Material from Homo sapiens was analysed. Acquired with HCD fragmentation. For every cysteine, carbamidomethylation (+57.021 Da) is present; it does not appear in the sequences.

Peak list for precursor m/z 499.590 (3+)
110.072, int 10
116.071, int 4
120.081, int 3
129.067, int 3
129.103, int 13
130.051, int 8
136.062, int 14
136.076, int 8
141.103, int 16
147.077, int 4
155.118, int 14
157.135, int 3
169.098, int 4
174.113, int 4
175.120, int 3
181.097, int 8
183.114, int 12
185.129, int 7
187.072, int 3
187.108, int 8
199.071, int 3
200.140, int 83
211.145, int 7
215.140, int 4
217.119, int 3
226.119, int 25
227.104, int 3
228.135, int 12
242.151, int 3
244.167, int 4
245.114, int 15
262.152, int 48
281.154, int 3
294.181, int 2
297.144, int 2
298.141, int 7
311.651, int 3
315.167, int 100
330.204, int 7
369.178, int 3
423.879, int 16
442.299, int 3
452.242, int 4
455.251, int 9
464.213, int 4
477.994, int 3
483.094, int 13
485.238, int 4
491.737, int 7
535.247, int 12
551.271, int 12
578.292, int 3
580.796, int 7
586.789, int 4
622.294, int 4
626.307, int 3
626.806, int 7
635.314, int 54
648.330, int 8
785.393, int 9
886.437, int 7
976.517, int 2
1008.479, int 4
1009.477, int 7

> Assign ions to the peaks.
  175.120 y1+ +R
  262.152 y2+ +S
  464.213 y4+ +SD
  535.247 y5+ +A
  648.330 y6+ +L
  785.393 y7+ +H
  886.437 y8+ +T
  551.271 y10++ +SQ
  586.789 y11++ +A
  635.314 y12++ +P
  423.879 y12+++
  228.135 b2+ +NI
  626.307 y12-H2O++
  626.806 y12-NH3++
  200.140 a2+
  141.103 int. PA-CO
  157.135 int. LA-CO
  169.098 int. PA
  185.129 int. LA
  211.145 int. IP
  485.238 int. PASQT
  622.294 int. PASQTH
  110.072 H immonium

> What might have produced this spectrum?
- NIPASQTHLASDSR (confident)